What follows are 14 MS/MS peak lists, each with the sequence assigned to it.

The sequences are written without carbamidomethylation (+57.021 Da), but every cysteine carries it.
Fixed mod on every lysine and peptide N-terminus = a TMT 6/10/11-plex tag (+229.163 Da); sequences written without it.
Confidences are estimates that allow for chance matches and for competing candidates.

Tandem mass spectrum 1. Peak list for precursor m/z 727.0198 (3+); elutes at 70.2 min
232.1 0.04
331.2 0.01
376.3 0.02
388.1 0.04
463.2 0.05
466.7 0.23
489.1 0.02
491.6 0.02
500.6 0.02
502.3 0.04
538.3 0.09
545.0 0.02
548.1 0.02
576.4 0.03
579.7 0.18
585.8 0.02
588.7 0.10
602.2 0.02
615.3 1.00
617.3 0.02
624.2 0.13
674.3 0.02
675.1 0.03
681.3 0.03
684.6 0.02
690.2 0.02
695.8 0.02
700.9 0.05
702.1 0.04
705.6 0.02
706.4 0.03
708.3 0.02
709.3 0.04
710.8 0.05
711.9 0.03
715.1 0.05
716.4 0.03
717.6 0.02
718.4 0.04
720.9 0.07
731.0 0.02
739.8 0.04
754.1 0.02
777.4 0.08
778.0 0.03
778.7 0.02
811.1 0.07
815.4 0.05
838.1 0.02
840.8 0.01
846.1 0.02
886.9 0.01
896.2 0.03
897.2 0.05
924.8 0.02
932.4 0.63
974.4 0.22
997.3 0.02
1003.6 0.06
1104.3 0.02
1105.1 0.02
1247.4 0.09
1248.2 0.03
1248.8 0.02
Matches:
  MAADLSQETAPCWTGVGR, 0.99
Chemical formula: C89[13C]4H148N25[15N]O30S2 | Matched intensity: 68%
Annotation: y2 232.1, y4 388.1, y5 489.1, y8 932.4, y8^2 466.7, y9 1003.6, y9^2 502.3, y12^2 681.3, b8^2 538.3, b9^2 588.7, b10 1247.4, b10^2 624.2, b13^2 846.1, b16^2 974.4, b9-H2O^2 579.7, b10-H2O^2 615.3, b10 13C 1248.2

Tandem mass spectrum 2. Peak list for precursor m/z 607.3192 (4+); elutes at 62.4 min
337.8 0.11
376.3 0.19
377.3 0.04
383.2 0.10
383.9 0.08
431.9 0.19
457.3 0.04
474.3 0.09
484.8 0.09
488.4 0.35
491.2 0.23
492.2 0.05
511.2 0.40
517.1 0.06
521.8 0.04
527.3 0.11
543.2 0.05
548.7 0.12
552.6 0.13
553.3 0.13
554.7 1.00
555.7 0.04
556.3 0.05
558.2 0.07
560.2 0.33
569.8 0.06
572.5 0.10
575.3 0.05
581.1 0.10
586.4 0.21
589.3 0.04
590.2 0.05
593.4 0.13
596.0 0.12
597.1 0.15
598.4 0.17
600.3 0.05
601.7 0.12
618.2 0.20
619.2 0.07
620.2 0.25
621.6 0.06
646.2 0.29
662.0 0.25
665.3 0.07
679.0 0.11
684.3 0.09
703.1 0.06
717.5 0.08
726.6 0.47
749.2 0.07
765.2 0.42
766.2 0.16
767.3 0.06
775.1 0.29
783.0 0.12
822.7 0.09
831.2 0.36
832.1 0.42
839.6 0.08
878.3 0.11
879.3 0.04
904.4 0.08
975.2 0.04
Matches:
  MPCFPIESKEEEDK, 0.99
Chemical formula: C98[13C]12H175N20[15N]3O33S2 | Matched intensity: 52%
Annotation: y1 376.3, y2 491.2, y3 620.2, y4 749.2, y5 878.3, y7^2 662.0, y8^2 726.6, y8^3 484.8, y9^2 783.0, y10^2 831.2, y10^3 554.7, b3 618.2, b4 765.2, b6^2 488.4, b7^2 552.6, b9^2 775.1, b10^2 839.6, b3-H2O 600.3, a3 590.2, y1 13C 377.3, y2 13C 492.2, b3 13C 619.2, b4 13C 766.2, y5 13C 879.3

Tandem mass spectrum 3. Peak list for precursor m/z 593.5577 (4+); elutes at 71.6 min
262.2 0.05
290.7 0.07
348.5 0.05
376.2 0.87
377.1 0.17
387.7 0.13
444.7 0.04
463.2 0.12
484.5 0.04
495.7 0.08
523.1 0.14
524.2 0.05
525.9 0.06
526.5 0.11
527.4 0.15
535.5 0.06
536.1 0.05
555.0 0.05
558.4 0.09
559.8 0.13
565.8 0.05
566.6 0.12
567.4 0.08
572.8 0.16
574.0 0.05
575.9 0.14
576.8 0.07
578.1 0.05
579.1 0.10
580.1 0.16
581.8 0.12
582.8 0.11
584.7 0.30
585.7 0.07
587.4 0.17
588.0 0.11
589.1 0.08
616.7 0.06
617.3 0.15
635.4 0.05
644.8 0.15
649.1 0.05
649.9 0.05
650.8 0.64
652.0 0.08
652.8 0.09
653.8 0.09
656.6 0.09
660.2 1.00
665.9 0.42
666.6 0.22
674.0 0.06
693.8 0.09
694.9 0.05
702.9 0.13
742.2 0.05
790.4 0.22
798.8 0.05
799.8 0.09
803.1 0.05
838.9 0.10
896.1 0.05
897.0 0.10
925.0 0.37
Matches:
  IGNFLNYGSHTGDADGFK, 0.99
Chemical formula: C101[13C]8H161N25[15N]2O32 | Matched intensity: 24%
Annotation: y1 376.2, y2 523.1, y3 580.1, y3^2 290.7, y12^2 742.2, b10^2 666.6, b14^2 838.9, b16^2 925.0, y1 13C 377.1, y2 13C 524.2

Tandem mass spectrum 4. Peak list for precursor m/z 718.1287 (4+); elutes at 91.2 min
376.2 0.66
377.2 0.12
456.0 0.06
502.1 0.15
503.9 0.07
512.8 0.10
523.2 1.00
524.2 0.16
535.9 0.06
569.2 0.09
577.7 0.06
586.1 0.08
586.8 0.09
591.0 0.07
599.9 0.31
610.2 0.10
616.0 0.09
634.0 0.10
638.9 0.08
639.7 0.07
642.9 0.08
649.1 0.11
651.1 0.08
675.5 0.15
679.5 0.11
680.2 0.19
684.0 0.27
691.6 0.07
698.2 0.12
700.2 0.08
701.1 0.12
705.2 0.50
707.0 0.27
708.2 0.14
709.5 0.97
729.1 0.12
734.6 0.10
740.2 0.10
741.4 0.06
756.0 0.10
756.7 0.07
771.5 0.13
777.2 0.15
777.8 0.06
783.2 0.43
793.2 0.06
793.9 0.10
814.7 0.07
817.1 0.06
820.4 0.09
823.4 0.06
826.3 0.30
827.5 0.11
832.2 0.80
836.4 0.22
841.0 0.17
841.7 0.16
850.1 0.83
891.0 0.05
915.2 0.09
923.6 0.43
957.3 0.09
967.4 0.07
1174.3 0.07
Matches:
  ILIADSNNQCVQIFSNDGQFK, 0.99
Chemical formula: C120[13C]8H203N31[15N]2O39S | Matched intensity: 42%
Annotation: y1 376.2, y2 523.2, y5 823.4, y7^2 512.8, y9^2 642.9, y10^2 707.0, y11^2 756.7, y12^2 836.4, y14^2 957.3, b3 569.2, b9^2 599.9, b10^2 680.2, b12^2 793.9, b13^2 850.1, b14^2 923.6, b19^2 1174.3, b13-H2O^2 841.0, y1 13C 377.2, y2 13C 524.2

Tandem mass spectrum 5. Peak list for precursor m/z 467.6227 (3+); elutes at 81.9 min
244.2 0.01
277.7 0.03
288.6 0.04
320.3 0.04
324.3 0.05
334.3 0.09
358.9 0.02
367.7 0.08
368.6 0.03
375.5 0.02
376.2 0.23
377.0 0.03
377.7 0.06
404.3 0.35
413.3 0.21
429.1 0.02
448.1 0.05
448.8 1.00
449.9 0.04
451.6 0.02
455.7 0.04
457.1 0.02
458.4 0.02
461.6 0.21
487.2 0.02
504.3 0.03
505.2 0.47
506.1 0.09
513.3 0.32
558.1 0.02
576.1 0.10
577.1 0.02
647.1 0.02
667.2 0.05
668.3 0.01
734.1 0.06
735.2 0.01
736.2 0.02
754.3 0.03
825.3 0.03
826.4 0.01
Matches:
  LNPLSAAEK, 0.99
Chemical formula: C57[13C]8H111N13[15N]2O18 | Matched intensity: 89%
Annotation: y1 376.2, y2 505.2, y3 576.1, y3^2 288.6, y4^2 324.3, y5 734.1, y5^2 367.7, b2 457.1, b4 667.2, b4^2 334.3, b5 754.3, b5^2 377.7, b6 825.3, b6^2 413.3, b7^2 448.8, b8^2 513.3, b6-H2O^2 404.3, precursor-H2O^3 461.6, y1 13C 377.0, y2 13C 506.1, y3 13C 577.1, b4 13C 668.3, y5 13C 735.2, b6 13C 826.4

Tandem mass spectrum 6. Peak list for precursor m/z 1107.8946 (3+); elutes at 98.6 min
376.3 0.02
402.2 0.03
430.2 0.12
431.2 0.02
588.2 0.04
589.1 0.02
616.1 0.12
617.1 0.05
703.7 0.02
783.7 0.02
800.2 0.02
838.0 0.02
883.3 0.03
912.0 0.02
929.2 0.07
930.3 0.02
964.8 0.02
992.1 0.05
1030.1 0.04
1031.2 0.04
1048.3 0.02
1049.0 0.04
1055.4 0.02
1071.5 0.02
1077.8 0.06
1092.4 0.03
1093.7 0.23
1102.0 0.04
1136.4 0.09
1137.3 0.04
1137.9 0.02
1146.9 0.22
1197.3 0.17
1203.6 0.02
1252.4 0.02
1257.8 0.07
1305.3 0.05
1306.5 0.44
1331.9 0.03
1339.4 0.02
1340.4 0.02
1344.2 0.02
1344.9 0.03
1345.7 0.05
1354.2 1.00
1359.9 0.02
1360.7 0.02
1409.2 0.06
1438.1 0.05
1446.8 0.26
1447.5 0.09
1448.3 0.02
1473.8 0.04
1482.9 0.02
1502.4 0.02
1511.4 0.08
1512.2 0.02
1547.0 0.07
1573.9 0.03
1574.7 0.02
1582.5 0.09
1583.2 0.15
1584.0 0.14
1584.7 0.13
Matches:
  AEWPSETPVLCQQCGGRPGVTFTSAK, 0.99
Chemical formula: C139[13C]8H231N37[15N]2O44S2 | Matched intensity: 38%
Annotation: y6 883.3, y9 1136.4, y12^2 703.7, y15^2 912.0, y16^2 992.1, y19^2 1146.9, y20^2 1197.3, y22^2 1305.3, y24^2 1446.8, y24^3 964.8, y25^2 1511.4, b3 616.1, b5 800.2, b6 929.2, b17^2 1093.7, b25^2 1473.8, a2 402.2, a3 588.2, b2 or y2-NH3 430.2, precursor-H2O^3 1102.0, b3 13C 617.1, b6 13C 930.3, y9 13C 1137.3

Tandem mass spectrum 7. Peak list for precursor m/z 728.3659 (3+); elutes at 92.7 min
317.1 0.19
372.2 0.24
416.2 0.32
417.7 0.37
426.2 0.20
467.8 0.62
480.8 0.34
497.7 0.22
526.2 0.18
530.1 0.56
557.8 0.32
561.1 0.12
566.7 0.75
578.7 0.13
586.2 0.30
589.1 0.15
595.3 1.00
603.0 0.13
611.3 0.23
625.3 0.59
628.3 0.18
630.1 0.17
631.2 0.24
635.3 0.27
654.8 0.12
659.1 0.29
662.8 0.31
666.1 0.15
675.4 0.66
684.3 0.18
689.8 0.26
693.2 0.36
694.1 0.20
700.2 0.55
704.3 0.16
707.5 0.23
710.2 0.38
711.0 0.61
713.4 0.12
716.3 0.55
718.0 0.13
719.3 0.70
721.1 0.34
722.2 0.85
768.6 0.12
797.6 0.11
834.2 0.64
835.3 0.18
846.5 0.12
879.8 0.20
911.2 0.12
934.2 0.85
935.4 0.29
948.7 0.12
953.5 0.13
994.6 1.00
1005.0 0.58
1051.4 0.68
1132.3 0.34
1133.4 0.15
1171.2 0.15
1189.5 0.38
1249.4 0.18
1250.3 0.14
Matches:
  AFLCICGPTPFTDEGIR, 0.90
Chemical formula: C94[13C]4H152N23[15N]O28S2 | Matched intensity: 45%
Annotation: y5 589.1, y8 934.2, y8^2 467.8, y10 1132.3, y10^2 566.7, y11 1189.5, y11^2 595.3, y12^2 675.4, b3 561.1, b4 721.1, b5 834.2, b7 1051.4, b9 1249.4, b9^2 625.3, b12^2 797.6, b15^2 948.7, b16^2 1005.0, precursor-H2O^3 722.2, b5 13C 835.3, y8 13C 935.4, y10 13C 1133.4, b9 13C 1250.3

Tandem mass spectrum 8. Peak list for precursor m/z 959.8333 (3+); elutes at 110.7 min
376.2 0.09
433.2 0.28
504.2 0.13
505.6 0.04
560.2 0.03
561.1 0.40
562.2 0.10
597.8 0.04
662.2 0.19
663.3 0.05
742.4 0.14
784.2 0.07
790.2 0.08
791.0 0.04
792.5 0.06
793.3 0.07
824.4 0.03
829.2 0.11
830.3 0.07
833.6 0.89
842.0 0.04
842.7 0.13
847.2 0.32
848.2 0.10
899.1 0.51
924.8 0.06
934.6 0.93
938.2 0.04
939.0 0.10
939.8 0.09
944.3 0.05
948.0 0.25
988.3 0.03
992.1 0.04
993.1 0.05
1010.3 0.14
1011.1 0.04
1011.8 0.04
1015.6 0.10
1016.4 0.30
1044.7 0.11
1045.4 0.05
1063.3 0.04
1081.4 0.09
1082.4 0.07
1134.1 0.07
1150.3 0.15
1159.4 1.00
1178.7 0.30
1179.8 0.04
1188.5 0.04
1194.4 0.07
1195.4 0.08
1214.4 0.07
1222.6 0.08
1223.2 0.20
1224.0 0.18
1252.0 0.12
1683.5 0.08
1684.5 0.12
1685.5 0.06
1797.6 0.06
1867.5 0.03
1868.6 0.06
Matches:
  LIEGCFEGYNATVLAYGQTGAGK, 0.90
Chemical formula: C123[13C]8H203N29[15N]2O39S | Matched intensity: 75%
Annotation: y1 376.2, y2 433.2, y3 504.2, y4 561.1, y5 662.2, y7 847.2, y8 1010.3, y8^2 505.6, y9 1081.4, y10 1194.4, y10^2 597.8, b11^2 742.4, b13 1683.5, b13^2 842.7, b14^2 899.1, b15^2 934.6, b16^2 1016.4, b17^2 1044.7, b19^2 1159.4, b21^2 1223.2, b22^2 1252.0, y7-H2O 829.2, y9-H2O 1063.3, b13-H2O^2 833.6, b20-H2O^2 1178.7, y6 or y14^2 790.2, y4 13C 562.2, y5 13C 663.3, y7 13C 848.2, y8 13C 1011.1, y9 13C 1082.4

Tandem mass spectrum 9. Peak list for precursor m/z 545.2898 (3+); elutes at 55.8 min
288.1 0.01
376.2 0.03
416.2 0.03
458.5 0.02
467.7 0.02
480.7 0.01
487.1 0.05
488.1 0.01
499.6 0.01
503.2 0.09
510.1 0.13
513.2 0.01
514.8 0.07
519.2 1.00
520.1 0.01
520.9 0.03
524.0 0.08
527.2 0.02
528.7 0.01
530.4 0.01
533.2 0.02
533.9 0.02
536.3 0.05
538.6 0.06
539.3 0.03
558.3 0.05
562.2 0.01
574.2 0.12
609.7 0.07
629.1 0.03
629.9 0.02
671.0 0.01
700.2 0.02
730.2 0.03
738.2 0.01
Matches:
  AVACSSEAAAAQLR, 0.90
Chemical formula: C64[13C]4H117N20[15N]O23S | Matched intensity: 25%
Annotation: y3 416.2, y4 487.1, y5 558.3, y6 629.1, b8^2 503.2, b9^2 538.6, b10^2 574.2, b11^2 609.7, b13^2 730.2, y4 13C 488.1

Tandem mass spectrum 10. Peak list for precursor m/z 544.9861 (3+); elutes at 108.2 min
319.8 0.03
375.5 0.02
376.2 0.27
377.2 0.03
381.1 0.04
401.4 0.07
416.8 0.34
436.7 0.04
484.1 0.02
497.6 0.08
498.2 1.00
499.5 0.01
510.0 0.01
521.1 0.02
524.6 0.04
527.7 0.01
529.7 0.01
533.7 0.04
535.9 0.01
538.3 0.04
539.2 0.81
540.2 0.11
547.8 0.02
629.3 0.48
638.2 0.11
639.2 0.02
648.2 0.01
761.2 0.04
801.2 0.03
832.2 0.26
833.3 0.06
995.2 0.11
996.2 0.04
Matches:
  MTSVIAYVYK, 0.99
Chemical formula: C71[13C]8H127N13[15N]2O19S | Matched intensity: 92%
Annotation: y1 376.2, y2 539.2, y3 638.2, y3^2 319.8, y4 801.2, y5^2 436.7, b4 648.2, b5 761.2, b5^2 381.1, b6 832.2, b6^2 416.8, b7 995.2, b7^2 498.2, b8^2 547.8, b9^2 629.3, y7-H2O^2 533.7, y1 13C 377.2, y2 13C 540.2, y3 13C 639.2, b6 13C 833.3, b7 13C 996.2

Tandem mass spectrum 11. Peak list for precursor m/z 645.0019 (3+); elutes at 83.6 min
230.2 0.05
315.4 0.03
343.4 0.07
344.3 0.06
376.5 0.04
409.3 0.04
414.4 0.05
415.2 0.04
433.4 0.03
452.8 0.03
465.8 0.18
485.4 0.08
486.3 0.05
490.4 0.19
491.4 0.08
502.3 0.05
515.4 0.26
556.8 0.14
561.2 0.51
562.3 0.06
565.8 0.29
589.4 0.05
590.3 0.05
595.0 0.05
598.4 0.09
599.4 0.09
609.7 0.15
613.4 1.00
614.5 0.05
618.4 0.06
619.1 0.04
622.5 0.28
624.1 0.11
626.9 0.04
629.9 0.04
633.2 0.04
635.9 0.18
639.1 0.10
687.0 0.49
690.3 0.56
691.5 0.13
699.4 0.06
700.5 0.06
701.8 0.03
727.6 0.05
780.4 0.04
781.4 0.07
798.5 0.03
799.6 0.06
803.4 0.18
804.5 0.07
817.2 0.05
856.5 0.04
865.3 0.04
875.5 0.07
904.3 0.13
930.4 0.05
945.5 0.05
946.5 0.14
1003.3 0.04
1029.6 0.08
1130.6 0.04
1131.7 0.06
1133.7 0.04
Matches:
  SNTGEVIVTLEPCER, 0.99
Chemical formula: C78[13C]4H138N21[15N]O29S | Matched intensity: 62%
Annotation: y4 561.2, y5 690.3, y6 803.4, y7 904.3, y7^2 452.8, y8^2 502.3, b4 589.4, b7 930.4, b7^2 465.8, b8 1029.6, b8^2 515.4, b9 1130.6, b9^2 565.8, b10^2 622.5, b11^2 687.0, b9-H2O^2 556.8, b10-H2O^2 613.4, precursor-H2O^3 639.1, y4 13C 562.3, y6 13C 804.5

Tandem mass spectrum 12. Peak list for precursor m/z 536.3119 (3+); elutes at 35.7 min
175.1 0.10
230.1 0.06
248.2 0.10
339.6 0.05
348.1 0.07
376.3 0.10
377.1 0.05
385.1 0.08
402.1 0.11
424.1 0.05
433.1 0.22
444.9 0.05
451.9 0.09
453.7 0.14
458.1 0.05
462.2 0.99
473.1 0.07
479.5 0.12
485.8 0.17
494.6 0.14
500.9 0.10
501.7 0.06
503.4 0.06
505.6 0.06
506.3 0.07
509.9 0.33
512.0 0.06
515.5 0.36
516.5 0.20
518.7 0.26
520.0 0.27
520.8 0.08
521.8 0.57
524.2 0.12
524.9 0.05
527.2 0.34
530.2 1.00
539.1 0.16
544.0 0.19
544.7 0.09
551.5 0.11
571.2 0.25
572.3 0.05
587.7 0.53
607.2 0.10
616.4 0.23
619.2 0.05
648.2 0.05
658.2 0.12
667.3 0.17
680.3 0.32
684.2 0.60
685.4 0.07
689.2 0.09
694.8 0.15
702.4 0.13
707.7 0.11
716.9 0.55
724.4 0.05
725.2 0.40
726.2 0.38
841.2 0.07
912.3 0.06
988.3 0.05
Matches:
  GHDRLDLPVTVR, 0.98
Chemical formula: C67[13C]4H120N21[15N]O20 | Matched intensity: 40%
Annotation: y1 175.1, y5 571.2, y6 684.2, y8 912.3, b2 424.1, b3 539.1, b4^2 348.1, b6^2 462.2, b7^2 518.7, b11^2 716.9, b7-H2O^2 509.9, b10-H2O^2 658.2, b11-H2O^2 707.7, precursor-H2O^3 530.2, y5 13C 572.3, y6 13C 685.4

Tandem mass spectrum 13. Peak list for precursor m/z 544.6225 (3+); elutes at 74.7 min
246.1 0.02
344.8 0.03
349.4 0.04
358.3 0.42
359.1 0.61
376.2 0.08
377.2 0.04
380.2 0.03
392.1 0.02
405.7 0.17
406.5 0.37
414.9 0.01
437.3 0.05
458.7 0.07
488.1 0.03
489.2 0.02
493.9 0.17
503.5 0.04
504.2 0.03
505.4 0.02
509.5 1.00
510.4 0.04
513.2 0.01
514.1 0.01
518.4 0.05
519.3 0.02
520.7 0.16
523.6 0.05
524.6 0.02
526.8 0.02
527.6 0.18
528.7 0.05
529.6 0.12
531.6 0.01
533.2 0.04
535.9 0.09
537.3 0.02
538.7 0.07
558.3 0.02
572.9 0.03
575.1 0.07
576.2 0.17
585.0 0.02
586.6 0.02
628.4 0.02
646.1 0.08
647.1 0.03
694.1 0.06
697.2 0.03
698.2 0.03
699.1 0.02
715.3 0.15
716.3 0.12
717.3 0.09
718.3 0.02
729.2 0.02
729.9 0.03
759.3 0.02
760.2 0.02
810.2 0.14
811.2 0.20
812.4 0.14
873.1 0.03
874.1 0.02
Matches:
  SGENAANIASELAR, 0.90
Chemical formula: C64[13C]4H115N20[15N]O25 | Matched intensity: 19%
Annotation: y3 359.1, y4 488.1, y5 575.1, y6 646.1, b8^2 493.9, b9^2 529.6, b13^2 729.2, y6 13C 647.1

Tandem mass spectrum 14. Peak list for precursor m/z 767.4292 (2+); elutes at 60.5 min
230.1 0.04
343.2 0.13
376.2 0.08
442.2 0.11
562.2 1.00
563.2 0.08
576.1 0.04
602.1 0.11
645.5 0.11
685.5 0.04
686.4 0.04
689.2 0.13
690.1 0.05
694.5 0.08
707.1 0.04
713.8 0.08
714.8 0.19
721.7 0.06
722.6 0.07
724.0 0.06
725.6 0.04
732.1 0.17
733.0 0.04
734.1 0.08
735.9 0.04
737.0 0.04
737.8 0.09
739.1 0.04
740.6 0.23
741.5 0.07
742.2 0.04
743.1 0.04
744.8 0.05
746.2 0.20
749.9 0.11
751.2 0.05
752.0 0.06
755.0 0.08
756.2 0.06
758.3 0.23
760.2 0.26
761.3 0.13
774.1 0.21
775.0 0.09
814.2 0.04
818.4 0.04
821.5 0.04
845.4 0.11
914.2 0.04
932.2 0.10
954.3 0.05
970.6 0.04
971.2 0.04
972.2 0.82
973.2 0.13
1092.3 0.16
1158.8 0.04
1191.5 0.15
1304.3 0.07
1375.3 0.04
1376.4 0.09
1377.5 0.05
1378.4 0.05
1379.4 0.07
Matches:
  LVCSAPDWK, 0.99
Chemical formula: C64[13C]8H114N14[15N]2O18S | Matched intensity: 59%
Annotation: y1 376.2, y2 562.2, y4 774.1, y5 845.4, y6 932.2, y7 1092.3, y8 1191.5, b1 343.2, b2 442.2, b3 602.1, b4 689.2, b5 760.2, b7 972.2, y6-H2O 914.2, b5-H2O 742.2, b7-H2O 954.3, precursor-H2O^2 758.3, y2 13C 563.2, b4 13C 690.1, b5 13C 761.3, y4 13C 775.0, b7 13C 973.2

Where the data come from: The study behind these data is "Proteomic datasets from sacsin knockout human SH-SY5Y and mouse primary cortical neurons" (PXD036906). The sample analysed here came from Mus musculus. Proteins were digested with trypsin. Fragmentation type: CID. Low-resolution MS/MS; allow 0.5 m/z on fragment masses.